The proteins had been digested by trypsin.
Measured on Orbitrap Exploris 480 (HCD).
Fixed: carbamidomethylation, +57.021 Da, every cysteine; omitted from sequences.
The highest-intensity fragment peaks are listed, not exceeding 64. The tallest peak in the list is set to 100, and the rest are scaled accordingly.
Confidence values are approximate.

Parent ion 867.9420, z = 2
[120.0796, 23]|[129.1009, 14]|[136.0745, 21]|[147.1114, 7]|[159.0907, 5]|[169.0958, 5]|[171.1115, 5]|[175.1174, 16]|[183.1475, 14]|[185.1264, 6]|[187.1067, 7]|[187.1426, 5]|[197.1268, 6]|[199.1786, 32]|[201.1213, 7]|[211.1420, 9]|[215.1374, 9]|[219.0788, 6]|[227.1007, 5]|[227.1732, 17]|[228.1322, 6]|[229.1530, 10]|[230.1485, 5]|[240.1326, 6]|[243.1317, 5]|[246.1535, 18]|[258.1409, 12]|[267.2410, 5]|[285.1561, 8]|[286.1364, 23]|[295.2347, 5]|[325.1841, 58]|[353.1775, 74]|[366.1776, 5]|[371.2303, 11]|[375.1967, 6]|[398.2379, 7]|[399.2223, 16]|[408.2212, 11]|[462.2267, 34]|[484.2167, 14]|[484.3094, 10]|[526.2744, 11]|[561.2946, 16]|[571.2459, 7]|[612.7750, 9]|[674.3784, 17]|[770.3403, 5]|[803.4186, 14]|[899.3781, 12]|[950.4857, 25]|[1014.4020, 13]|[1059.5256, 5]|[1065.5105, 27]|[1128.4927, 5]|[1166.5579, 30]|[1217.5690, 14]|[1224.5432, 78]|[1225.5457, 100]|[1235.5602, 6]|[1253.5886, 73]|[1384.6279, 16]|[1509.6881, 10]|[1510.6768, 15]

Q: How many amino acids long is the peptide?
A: Residue count: 15.

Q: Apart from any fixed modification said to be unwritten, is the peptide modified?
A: No, none to report.

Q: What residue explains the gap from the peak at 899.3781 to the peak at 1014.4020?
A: The gap equals 115.0239 and corresponds to aspartate (D), which has a residue mass of 115.0269.

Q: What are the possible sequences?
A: LLNGIPIDEEDFFGR, secure

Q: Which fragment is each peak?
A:
- y1, 175.12
- y4, 526.27
- y6, 770.34
- y7, 899.38
- y8, 1014.40
- y10, 1224.54
- y10²⁺, 612.78
- b2, 227.17
- b4, 398.24
- a2, 199.18
- F immonium, 120.08
- y10 M+1, 1225.55

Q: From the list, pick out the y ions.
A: y1, y4, y6, y7, y8 and y10.

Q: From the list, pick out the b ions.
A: b2 and b4.